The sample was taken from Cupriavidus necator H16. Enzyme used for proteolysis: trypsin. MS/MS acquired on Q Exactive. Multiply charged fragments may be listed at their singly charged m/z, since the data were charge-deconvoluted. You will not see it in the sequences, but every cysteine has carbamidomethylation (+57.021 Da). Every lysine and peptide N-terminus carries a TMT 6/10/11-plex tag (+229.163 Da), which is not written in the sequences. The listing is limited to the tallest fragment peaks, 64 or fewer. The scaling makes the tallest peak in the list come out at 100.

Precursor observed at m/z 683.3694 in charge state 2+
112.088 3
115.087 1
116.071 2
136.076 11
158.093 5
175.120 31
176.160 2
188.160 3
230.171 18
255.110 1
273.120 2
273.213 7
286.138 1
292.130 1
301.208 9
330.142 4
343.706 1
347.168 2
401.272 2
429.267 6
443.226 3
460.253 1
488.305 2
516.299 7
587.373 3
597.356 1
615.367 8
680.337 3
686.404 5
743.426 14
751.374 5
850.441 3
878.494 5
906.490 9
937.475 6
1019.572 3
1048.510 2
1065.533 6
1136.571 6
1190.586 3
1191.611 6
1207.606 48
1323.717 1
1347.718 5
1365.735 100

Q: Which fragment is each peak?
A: 1365.735 [precursor], 175.120 [y1], 230.171 [tag ion], 743.426 [b6], 136.076 [Y immonium], 301.208 [b1], 906.490 [b7], 615.367 [b4], 516.299 [b3], 273.213 [a1], 429.267 [b2], 937.475 [y9], 1065.533 [y10], 158.093 [y1-NH3], 686.404 [b5], 878.494 [a7], 751.374 [y7], 330.142 [y3-NH3], 587.373 [a4], 443.226 [y4-NH3], 850.441 [y8], 1019.572 [b8], 680.337 [y6], 112.088 [R-NH3 immonium], 273.120 [y2-NH3], 401.272 [a2], 1048.510 [y10-NH3], 488.305 [a3], 347.168 [y3], 292.130 [AGY internal], 460.253 [y4], 286.138 [LGD internal], 597.356 [b4-H2O]

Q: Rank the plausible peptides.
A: AQSVAGYLGDR [0.99]

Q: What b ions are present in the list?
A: b1, b2, b3, b4, b5, b6, b7 and b8.

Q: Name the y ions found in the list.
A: y1, y3, y4, y6, y7, y8, y9 and y10.

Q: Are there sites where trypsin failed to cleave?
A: No, none.

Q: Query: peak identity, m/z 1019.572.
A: m/z 1019.572 is labelled b8, which refers to the first 8 residues (AQSVAGYL), charge 1+.